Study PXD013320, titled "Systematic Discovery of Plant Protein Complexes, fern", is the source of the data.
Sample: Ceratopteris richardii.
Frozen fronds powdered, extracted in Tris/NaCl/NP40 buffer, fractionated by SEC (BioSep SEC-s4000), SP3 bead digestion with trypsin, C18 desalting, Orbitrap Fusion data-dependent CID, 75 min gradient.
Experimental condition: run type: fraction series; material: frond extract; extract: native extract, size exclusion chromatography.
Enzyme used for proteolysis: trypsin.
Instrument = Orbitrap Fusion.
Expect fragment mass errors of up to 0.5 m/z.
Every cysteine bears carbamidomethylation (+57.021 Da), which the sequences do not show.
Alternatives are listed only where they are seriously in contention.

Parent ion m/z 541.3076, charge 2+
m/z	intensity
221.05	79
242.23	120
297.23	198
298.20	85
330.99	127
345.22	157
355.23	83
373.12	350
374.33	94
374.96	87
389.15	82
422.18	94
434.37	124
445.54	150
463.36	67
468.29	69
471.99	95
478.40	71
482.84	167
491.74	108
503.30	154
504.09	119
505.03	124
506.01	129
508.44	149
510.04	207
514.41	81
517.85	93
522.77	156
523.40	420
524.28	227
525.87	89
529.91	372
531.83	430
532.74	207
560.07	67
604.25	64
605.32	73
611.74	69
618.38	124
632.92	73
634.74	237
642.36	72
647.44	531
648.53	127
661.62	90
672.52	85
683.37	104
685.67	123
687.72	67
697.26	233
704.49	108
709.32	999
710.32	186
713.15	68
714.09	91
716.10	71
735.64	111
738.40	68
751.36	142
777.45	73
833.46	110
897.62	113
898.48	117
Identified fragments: y(3) +PSK = 330.99, y(7) = 709.32, y(10)(2+) +LGM = 506.01, b(3) +ALG = 242.23, b(4) +M = 373.12, b(8) = 751.36, a(4) = 345.22, b(4)-H2O or y(7)(2+) = 355.23, parent-H2O(2+) = 531.83, y(7) M+1 = 710.32
Peptide matches: {"ALGMPPLAPSK": "95%"}
Modified residues: none
Theoretical neutral mass: 1080.6002 Da
Error: +0.5 ppm
Explained intensity: 28%
Bonds covered: 4 of 10
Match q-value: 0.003
Source protein: Uncharacterized protein (KP509_12G059200, A0A8T2TSL6)
Protein positions: 295-305
Species: Ceratopteris richardii
Measured neutral mass: 1080.601 Da
Stretches of unproven order: L2-G3, P5-A8, P9-K11